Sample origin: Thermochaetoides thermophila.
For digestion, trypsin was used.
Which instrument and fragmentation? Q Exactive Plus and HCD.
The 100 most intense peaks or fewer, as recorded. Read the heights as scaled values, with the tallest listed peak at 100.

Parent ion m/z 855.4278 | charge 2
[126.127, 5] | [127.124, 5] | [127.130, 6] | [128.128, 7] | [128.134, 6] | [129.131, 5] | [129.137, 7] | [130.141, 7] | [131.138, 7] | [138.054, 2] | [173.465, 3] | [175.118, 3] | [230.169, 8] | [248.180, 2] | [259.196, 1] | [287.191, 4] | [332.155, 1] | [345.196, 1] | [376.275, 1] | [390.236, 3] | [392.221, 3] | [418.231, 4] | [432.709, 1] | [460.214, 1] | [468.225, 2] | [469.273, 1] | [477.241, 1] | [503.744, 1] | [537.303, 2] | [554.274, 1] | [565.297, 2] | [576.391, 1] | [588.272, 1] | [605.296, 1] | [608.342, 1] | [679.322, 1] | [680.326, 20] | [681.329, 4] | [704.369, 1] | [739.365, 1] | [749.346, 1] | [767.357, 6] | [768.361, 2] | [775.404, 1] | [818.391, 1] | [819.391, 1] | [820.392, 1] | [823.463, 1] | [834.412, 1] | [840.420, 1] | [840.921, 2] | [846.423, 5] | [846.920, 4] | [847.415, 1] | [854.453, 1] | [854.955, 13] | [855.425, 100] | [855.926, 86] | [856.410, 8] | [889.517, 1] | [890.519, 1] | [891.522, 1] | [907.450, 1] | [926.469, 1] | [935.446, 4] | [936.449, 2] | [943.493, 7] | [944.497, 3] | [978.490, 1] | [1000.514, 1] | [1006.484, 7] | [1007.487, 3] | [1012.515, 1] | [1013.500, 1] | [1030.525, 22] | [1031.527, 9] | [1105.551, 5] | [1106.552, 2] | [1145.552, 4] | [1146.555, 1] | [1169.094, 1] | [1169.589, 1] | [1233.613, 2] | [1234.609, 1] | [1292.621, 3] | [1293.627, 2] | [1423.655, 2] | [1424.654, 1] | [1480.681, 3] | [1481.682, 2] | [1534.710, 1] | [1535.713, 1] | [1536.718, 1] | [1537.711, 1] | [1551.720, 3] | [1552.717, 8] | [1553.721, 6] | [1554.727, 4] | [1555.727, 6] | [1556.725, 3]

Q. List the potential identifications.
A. [TMT6plex]-GMFDSPAAVQQSSR
Posterior probability: 99%

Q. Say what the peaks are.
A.
126.127 tag reporter
127.124 tag reporter
127.130 tag reporter
128.128 tag reporter
128.134 tag reporter
129.131 tag reporter
129.137 tag reporter
130.141 tag reporter
131.138 tag reporter
175.118 y1
230.169 cleaved tag
259.196 a1
287.191 b1
332.155 y3-NH3
390.236 a2
418.231 b2
460.214 y4-NH3
477.241 y4
537.303 a3
565.297 b3
588.272 y5-NH3
605.296 y5
680.326 b4
681.329 b4 13C
704.369 y6
739.365 a5
749.346 b5-H2O
767.357 b5
768.361 b5 13C
775.404 y7
846.423 precursor-H2O²⁺
846.920 precursor-H2O²⁺ 13C
847.415 precursor-H2O²⁺ 13C2
855.425 precursor²⁺
855.926 precursor²⁺ 13C
907.450 a7
926.469 y9-NH3
935.446 b7
936.449 b7 13C
943.493 y9
944.497 y9 13C
978.490 a8
1006.484 b8
1007.487 b8 13C
1012.515 y10-H2O
1013.500 y10-NH3
1030.525 y10
1031.527 y10 13C
1105.551 b9
1106.552 b9 13C
1145.552 y11
1146.555 y11 13C
1233.613 b10
1234.609 b10 13C
1292.621 y12
1293.627 y12 13C
1423.655 y13
1424.654 y13 13C

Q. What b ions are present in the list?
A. b1, b2, b3, b4, b5, b7, b8, b9 and b10.

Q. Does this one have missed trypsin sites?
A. None present.

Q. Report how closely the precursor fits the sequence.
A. Error +0.3 ppm vs. calculated m/z 855.4276.

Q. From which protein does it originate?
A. Uncharacterized protein (CTHT_0006400, G0RYE4, Chaetomium thermophilum), residues 293 to 306.